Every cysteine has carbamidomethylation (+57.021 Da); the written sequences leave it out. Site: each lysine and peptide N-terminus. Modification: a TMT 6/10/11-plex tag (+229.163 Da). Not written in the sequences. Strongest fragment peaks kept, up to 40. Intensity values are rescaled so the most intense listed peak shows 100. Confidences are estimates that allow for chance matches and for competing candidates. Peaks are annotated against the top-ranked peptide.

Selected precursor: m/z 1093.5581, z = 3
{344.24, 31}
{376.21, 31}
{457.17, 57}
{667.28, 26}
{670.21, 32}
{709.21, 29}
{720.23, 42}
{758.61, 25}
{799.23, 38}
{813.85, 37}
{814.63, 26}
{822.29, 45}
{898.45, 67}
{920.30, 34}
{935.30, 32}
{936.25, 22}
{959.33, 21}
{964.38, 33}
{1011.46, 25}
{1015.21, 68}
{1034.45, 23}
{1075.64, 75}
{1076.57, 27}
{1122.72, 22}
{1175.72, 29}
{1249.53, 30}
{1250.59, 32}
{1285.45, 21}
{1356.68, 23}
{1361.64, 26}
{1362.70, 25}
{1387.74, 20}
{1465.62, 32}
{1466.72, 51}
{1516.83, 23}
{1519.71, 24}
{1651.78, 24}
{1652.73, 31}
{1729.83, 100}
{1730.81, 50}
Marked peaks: 376.21 -> y(3)+ | 709.21 -> y(6)+ | 822.29 -> y(7)+ | 935.30 -> y(8)+ | 1034.45 -> y(9)+ | 1249.53 -> y(11)+ | 1465.62 -> y(13)+ | 1651.78 -> y(15)+ | 959.33 -> y(17)++ | 920.30 -> b(6)+ | 1361.64 -> b(10)+ | 813.85 -> b(12)++ | 1122.72 -> b(18)++ | 1285.45 -> b(21)++ | 720.23 -> y(19)+++ or b(4)+ | 1015.21 -> b(16)++ or y(18)++ | 936.25 -> y(8)+ isotope | 1362.70 -> b(10)+ isotope | 1652.73 -> y(15)+ isotope
Assignment: VLYDAEISQIHQSVTDTNVILSMDNSR isolated at M+1
Match probability: 75%
Also possible: VLYDAEISQIHQSVTDTN(+0.98)VILSMDNSR [10%]
Protein: Keratin, type II cytoskeletal 2 epidermal (KRT2, P35908)
Organism: Homo sapiens

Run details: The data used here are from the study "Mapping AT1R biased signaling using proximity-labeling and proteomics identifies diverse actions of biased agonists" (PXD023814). Origin (species): Homo sapiens. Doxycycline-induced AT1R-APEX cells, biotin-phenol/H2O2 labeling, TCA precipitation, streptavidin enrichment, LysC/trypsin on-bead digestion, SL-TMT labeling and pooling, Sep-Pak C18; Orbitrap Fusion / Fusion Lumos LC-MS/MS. Experimental condition: material: cells (streptavidin-enriched proximity-labeled proteins); genotype: doxycycline-inducible AT1R-APEX overexpression; extract: biotin-streptavidin enrichment; method: TMT multiplexed labeling, Orbitrap. The proteins had been digested by trypsin. The method of fragmentation was CID. MS2 resolution: low (0.5 m/z tolerance).